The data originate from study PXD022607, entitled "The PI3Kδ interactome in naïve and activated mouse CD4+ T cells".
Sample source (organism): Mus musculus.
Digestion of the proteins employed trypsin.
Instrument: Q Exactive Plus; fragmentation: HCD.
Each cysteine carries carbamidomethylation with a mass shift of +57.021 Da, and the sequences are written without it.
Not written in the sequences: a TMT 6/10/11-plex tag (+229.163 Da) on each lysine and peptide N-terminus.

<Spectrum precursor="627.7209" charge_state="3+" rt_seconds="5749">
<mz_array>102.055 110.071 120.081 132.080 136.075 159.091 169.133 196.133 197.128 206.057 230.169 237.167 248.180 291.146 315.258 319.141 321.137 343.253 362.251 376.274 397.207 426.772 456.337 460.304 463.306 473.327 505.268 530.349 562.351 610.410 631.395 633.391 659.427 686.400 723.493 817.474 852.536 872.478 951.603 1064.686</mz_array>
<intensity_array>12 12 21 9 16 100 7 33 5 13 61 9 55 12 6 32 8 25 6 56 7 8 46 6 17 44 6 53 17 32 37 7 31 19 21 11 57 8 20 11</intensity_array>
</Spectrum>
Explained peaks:
mz,ion
376.274,y1+ +K
473.327,y2+ +P
237.167,y2++
530.349,y3+ +G
631.395,y4+ +T
817.474,y5+ +W
343.253,b1+ +L
456.337,b2+ +L
610.410,b4+ +PG
723.493,b5+ +I
852.536,b6+ +E
951.603,b7+ +V
1064.686,b8+ +L
315.258,a1+
397.207,internal PGIE
102.055,immonium E
159.091,immonium W
230.169,cleaved tag
Call: LLPGIEVLWTGPK (confidence 0.99)
Chemical formula: C85[13C]8H151N17[15N]2O21 | Mass error: -7.0 ppm | Backbone bonds with an ion: 11 of 12 | Species: Mus musculus | Measured neutral mass: 1880.141 Da